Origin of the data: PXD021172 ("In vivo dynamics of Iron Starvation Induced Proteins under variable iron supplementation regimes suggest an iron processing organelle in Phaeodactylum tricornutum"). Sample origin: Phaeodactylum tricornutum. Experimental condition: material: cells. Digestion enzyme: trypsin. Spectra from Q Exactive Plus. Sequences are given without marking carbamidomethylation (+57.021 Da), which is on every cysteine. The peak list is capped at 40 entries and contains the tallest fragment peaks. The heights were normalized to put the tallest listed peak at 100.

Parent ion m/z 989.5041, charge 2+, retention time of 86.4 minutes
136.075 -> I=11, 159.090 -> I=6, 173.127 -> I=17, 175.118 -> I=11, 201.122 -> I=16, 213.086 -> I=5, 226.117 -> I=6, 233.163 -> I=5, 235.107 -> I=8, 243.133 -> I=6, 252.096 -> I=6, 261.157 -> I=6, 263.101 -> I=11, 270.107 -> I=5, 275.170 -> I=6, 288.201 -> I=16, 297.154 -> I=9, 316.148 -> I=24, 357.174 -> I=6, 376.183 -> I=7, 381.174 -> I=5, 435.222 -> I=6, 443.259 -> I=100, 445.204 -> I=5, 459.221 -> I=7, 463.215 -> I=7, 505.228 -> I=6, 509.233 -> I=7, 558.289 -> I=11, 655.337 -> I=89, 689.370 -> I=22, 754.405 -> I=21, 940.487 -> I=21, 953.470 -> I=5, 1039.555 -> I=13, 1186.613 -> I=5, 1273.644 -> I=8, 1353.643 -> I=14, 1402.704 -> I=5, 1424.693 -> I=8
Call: TVDFLESFVWVPDPAGAK
Confidence: high, 99%
Modifications: none; Molecular formula: C94H136N20O27; Calculated mass: 1976.9884 Da; Precursor error: +2.7 ppm; Explained intensity: 80%; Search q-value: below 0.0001; Protein's organism: Phaeodactylum tricornutum; Precursor neutral mass: 1976.994 Da; Order not shown by the fragments: T1-V2, P14-A15, G16-K18
Explained peaks:
159.090  imm(W)
173.127  a2
201.122  b2
213.086  int PD
226.117  int PAG
233.163  int FL-CO
235.107  int SF
243.133  int LE
261.157  int FL
263.101  int DF
275.170  y3
297.154  int PAGA
316.148  b3
376.183  int DFL
381.174  int PDPA
435.222  a4
443.259  y5
445.204  b4-H2O
463.215  b4
505.228  int DFLE
509.233  int PDPAGA
558.289  y6
655.337  y7
754.405  y8
940.487  y9
1039.555  y10
1186.613  y11
1273.644  y12
1402.704  y13